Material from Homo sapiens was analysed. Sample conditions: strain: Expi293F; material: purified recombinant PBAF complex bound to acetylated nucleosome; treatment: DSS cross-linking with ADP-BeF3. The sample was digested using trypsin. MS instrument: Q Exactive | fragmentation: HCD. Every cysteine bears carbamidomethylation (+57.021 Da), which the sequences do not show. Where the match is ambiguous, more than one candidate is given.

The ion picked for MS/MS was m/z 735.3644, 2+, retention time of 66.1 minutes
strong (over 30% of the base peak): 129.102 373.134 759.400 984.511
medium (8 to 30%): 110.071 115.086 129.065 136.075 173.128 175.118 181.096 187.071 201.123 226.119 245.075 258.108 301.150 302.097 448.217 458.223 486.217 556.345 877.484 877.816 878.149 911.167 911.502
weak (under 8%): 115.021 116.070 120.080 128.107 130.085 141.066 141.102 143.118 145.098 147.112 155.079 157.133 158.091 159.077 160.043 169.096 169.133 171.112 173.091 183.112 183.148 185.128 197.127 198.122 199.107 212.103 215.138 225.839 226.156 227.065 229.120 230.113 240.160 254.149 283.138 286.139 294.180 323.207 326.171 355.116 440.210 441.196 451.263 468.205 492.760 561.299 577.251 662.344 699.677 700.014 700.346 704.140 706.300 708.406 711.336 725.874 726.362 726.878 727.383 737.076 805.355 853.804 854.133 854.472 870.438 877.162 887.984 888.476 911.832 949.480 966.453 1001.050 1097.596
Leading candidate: AGEDIPQPTIFN(-nh3)GK (fair)
Neutral mass: 1468.714 Da
Fragment annotation:
120.08 → imm F
129.07 → b2
129.10 → y1-H2O
130.09 → y1-NH3
147.11 → y1
230.11 → a3
258.11 → b3
283.14 → y3-H2O
301.15 → y3
302.10 → internal-GED
326.17 → internal-DIP
373.13 → b4
448.22 → y4
458.22 → a5
468.21 → b5-H2O
486.22 → b5
492.76 → y9++
561.30 → y5
662.34 → y6
726.36 → prec-H2O++
759.40 → y7
870.44 → y8-NH3
984.51 → y9
1097.60 → y10